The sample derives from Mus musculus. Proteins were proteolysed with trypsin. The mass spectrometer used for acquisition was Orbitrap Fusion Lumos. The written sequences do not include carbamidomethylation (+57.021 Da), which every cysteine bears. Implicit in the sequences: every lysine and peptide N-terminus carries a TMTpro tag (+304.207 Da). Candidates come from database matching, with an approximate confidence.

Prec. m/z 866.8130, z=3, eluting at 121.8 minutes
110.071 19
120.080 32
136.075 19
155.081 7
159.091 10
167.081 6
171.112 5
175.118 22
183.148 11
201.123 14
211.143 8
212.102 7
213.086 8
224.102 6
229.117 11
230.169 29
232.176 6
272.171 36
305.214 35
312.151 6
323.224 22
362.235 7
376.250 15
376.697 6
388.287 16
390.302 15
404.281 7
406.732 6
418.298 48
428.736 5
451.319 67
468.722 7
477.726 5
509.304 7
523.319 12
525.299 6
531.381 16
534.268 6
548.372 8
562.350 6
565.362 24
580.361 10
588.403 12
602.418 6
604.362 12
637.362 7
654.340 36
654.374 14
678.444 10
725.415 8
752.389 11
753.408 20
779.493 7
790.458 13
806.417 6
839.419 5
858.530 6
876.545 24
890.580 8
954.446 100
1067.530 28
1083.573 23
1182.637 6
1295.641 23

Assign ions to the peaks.
451.319 (y1 +K); 565.362 (y2 +N); 678.444 (y3 +L); 779.493 (y4 +T); 876.545 (y5 +P); 376.250 (b1 +A); 523.319 (b2 +F); 637.362 (b3 +N); 752.389 (b4 +D); 839.419 (b5 +S); 954.446 (b6 +D); 1067.530 (b7 +I); 1295.641 (b9 +ID); 858.530 (y5-H2O); 120.080 (immonium F); 305.214 (tag ion)

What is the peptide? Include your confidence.
AFNDSDIIDILSNPTLNK
Conf.: 0.99

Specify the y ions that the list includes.
y1, y2, y3, y4 and y5.

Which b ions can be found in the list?
b1, b2, b3, b4, b5, b6, b7 and b9.

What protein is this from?
Fidgetin-like protein 1 (Fignl1, Q8BPY9), residues 268 to 285.

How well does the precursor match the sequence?
The m/z should be 866.8139 in theory, so the error is -1.0 ppm.